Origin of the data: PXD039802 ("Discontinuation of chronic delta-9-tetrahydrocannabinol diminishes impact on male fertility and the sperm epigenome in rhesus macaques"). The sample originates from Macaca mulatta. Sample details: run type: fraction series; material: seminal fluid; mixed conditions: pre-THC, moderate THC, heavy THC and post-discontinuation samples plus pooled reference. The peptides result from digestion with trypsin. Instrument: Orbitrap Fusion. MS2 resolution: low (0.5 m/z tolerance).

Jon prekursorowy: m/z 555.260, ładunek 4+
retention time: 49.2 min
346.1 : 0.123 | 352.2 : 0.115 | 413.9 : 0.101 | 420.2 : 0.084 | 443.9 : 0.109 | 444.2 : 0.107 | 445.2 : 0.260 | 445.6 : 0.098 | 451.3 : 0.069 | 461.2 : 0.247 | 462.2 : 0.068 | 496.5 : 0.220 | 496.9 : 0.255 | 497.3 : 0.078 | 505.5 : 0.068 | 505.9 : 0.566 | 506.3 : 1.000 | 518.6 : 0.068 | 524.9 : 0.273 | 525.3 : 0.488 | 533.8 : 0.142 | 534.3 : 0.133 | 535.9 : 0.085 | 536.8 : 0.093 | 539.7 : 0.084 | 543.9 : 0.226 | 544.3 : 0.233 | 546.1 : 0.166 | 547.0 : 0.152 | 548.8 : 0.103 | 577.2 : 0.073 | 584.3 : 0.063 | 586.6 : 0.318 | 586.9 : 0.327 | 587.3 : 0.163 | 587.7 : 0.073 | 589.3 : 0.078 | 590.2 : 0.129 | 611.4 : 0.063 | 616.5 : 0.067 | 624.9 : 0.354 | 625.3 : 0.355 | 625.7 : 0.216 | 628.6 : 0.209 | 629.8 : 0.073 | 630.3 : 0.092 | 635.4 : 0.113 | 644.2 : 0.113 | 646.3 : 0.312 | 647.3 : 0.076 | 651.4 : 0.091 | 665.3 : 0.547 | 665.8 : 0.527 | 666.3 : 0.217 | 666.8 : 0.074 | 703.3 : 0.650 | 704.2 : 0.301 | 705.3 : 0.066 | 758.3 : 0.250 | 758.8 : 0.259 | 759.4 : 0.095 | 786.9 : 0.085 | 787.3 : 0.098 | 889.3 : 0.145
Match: (+304.21)-RPHC(+57.02)GWC(+57.02)AWGGQDGGGR
Estimated probability: 0.99
Calculated mass: 2217.0029 Da
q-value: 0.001
Observed mass: 2217.011 Da
Peak annotations:
- y4, 346.1
- y8^2+, 352.2
- y5-17 or b8^3+, 444.2
- y9^2+, 445.2
- y5, 461.2
- y5 isotope, 462.2
- y16^3+ or b12^3+, 586.6
- y6, 589.3
- b13^3+, 625.3
- y7, 646.3
- y7 isotope, 647.3
- b8^2+, 665.3
- y8, 703.3
- y8 isotope, 704.2
- b9^2+, 758.3
- b10^2+, 786.9
- y9, 889.3